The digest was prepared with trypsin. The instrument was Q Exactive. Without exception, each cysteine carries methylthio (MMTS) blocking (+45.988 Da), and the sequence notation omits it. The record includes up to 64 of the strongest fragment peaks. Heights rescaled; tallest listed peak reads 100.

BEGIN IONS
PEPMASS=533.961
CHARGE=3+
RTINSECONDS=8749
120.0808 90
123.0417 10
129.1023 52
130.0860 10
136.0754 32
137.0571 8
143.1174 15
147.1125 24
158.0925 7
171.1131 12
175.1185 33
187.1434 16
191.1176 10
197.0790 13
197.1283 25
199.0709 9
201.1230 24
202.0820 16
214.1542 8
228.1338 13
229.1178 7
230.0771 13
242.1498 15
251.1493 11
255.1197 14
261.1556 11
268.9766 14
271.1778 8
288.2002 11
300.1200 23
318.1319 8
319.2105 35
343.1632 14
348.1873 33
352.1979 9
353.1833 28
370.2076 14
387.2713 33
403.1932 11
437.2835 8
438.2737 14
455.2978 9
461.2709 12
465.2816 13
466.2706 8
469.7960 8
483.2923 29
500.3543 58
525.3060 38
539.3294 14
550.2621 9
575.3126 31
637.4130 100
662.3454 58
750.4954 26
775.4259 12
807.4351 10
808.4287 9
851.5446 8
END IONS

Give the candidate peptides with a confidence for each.
1. QLAGILNDLSNLSNK - 0.99

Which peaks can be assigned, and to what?
y6 at 662.3454, y1-H2O at 129.1023, y3 at 348.1873, y5 at 575.3126, b5 at 483.2923, b4-NH3 at 353.1833, y1 at 147.1125, b2 at 242.1498, int LND at 343.1632, b4 at 370.2076, b5-H2O at 465.2816, y4 at 461.2709, y7 at 775.4259, y2 at 261.1556, b8-H2O at 807.4351, y1-NH3 at 130.0860, b4-H2O at 352.1979, a5 at 455.2978, a2 at 214.1542

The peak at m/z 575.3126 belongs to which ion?
The ion y5 gives the peak at m/z 575.3126; it corresponds to the last 5 residues (NLSNK), charge 1+.